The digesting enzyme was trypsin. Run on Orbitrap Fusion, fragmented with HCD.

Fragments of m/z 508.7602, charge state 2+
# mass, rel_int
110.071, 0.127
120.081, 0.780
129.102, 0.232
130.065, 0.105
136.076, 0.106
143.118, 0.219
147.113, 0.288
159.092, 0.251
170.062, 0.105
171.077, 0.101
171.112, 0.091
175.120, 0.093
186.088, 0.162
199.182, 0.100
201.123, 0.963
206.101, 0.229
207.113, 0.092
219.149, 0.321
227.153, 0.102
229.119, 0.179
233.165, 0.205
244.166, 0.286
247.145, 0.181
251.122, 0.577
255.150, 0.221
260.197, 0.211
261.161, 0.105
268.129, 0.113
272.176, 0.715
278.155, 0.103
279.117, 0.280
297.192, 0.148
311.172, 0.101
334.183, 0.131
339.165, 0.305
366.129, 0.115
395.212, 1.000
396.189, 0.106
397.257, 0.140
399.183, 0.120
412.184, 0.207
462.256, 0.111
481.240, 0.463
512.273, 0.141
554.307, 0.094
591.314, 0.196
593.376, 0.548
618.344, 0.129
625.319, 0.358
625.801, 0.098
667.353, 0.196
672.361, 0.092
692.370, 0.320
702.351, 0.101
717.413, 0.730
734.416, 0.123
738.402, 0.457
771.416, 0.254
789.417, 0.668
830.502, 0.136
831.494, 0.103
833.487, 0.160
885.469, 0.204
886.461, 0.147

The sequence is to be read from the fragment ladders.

Precursor record: m/z 508.7602 | charge 2+ | neutral mass 1015.506 Da.

y ions, from the C-terminus, starting at water plus a proton (19.018):
y1 147.113: +128.095 = K
y2 260.197: +113.084 = L/I
y4 462.256: +202.059 = possibly A + M, or D + S (order not shown)
y5 625.319: +163.063 = Y
y6 738.402: +113.083 = L/I
y7 885.469: +147.067 = F
Difference between MH+ and the last y ion: 131.04 = M

Together the steps give MFLY<202.059>LK, with each open stretch written as its mass. Read L as L or I.

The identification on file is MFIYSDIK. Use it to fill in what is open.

The gap of 202.059 is SD, calculated 202.059.
Whole peptide: calculated 1015.505 Da, measured 1015.506.

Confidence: very high, 99%
Ions assigned: 120.081 [F immonium], 129.102 [y1-H2O], 136.076 [Y immonium], 147.113 [y1], 251.122 [a2], 260.197 [y2], 279.117 [b2], 366.129 [internal YSD], 462.256 [y4], 625.319 [y5], 738.402 [y6], 885.469 [y7]